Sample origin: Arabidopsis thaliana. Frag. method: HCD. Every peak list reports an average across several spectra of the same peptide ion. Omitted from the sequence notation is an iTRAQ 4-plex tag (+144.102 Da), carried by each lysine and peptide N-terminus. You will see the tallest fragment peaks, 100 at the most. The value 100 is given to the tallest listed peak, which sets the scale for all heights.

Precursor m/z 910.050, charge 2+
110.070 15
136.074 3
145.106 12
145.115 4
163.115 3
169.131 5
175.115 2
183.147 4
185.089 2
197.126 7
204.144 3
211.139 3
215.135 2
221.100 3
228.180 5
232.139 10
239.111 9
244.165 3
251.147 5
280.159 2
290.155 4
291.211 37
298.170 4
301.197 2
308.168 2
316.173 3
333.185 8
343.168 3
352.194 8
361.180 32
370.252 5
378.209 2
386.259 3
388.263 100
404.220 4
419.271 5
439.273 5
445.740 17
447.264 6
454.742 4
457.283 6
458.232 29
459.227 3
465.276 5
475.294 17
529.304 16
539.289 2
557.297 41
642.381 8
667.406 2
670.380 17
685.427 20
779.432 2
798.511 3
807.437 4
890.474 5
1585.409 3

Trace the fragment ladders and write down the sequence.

A neutral mass of 1818.085 Da follows from the precursor at m/z 910.050 with charge 2+.

y series read C-terminus first; origin at water plus a proton (19.018):
y1 291.211: +272.193 = K(+144.10)
y2 388.263: +97.052 = P
y3 475.294: +87.031 = S
y5 685.427: +210.133 = possibly L/I + P
y6 798.511: +113.084 = L/I
Taking the last y ion from MH+ leaves 1020.58 = unidentified residues

From the N-terminus, the b series, with one proton (1.007) as its origin:
b1 232.139: +231.132 = S with the terminal +144.10
b2 361.180: +129.041 = E
b3 458.232: +97.052 = P
b4 557.297: +99.065 = V
b5 670.380: +113.083 = L/I
b6 807.437: +137.057 = H

Joining the ladders at b 807.437 and y 798.511: 214.15 = unidentified residues

So far the sequence reads SEPVLH[gap 214.15]L[gap 210.133]SPK, with masses in place of the unread parts. Each L may be isoleucine.

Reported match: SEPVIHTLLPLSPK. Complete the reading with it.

Gap 214.15 -> TL (214.132)
Gap 210.133 -> PL (210.137)
The whole peptide comes to 1818.086 Da, against 1818.085 measured.

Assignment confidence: 99%
Peak assignments:
110.070  Imm-H
145.106  cleaved tag
169.131  PV-CO internal
183.147  LP-CO internal
185.089  SP internal
197.126  PV internal
204.144  a1
211.139  LP internal
215.135  TL internal
221.100  HT-H2O internal
232.139  b1
239.111  HT internal
251.147  IH internal
280.159  PLS-H2O internal
291.211  y1
298.170  PLS internal
333.185  a2
343.168  b2-H2O
352.194  IHT internal
361.180  b2
370.252  y2-H2O
388.263  y2
445.740  b7-H2O²⁺
447.264  PVIH internal
454.742  b7²⁺
457.283  y3-H2O
458.232  b3
465.276  IHTL internal
475.294  y3
529.304  a4
539.289  b4-H2O
557.297  b4
642.381  a5
670.380  b5
685.427  y5
798.511  y6
807.437  b6
890.474  b7-H2O